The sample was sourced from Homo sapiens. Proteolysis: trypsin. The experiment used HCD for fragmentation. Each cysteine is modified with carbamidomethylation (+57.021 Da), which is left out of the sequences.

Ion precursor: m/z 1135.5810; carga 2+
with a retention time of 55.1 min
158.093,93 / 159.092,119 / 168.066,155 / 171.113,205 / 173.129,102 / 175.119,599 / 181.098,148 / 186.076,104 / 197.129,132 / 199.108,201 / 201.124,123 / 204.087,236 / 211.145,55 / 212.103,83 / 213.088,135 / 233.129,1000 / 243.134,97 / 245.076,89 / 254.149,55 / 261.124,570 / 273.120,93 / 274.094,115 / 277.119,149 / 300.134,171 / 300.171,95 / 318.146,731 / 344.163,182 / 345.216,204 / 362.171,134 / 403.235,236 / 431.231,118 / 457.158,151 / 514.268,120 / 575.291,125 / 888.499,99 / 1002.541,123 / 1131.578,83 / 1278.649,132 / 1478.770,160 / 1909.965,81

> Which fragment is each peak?
175.12 [y_1], 575.29 [y_4], 888.50 [y_7], 1002.54 [y_8], 1131.58 [y_9], 1278.65 [y_10], 1478.77 [y_12], 261.12 [b_2], 362.17 [b_3], 158.09 [y_1-NH3], 273.12 [y_2-NH3], 344.16 [b_3-H2O], 233.13 [a_2], 171.11 [int GI], 173.13 [int TV-CO], 181.10 [int PT-H2O], 199.11 [int PT], 201.12 [int TV], 277.12 [int FE], 300.17 [int IW], 318.15 [int PYG], 431.23 [int PYGI], 514.27 [int IWVD], 159.09 [immonium W]

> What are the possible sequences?
YPTPYGITVFENSIIWVDR
Estimated probability: 99%
Could also be: none close

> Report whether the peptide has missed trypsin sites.
Zero.

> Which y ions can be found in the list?
y1, y4, y7, y8, y9, y10 and y12.

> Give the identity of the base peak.
m/z 233.129: a_2, the first 2 residues (YP), charge 1+, minus CO.